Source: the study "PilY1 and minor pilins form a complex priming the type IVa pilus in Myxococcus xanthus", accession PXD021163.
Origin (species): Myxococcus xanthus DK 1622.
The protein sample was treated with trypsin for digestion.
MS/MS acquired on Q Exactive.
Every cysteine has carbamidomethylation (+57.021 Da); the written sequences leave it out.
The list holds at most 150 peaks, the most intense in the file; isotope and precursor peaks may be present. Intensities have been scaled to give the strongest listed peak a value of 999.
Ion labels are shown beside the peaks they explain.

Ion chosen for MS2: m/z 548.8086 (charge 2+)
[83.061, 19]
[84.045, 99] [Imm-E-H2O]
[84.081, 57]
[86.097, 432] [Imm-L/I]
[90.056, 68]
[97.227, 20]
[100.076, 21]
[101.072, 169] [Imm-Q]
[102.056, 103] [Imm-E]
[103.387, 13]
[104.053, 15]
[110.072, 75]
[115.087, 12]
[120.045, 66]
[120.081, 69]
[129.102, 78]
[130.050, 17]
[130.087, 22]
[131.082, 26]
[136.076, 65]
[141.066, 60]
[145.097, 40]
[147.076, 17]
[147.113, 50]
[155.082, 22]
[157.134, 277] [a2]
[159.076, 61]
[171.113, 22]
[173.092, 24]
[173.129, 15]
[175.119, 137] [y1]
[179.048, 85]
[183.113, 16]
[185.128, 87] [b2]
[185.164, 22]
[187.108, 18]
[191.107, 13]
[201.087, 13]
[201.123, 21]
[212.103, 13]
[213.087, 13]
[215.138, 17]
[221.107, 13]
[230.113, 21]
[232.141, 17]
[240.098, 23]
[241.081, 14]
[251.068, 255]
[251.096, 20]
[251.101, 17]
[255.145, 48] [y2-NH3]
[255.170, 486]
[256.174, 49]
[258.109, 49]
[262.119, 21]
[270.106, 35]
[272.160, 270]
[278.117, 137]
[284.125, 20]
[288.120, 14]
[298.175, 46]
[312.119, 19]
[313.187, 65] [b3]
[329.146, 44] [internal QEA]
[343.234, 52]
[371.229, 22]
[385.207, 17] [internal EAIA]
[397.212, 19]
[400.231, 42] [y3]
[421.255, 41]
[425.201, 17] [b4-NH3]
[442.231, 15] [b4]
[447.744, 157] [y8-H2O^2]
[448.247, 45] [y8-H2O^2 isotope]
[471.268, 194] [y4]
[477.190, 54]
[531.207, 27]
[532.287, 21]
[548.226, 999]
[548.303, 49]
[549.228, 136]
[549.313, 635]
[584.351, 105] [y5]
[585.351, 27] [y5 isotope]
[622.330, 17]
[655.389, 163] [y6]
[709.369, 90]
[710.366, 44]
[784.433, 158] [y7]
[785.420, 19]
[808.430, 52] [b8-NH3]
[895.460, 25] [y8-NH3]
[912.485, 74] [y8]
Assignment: AIQEAIAQPR, 0.99
Formula: C47H81N15O15 | Matched intensity: 34% | Taxon: Myxococcus xanthus | Neutral mass: 1095.603 Da | Order taken from the database: A1-I2, Q8-P9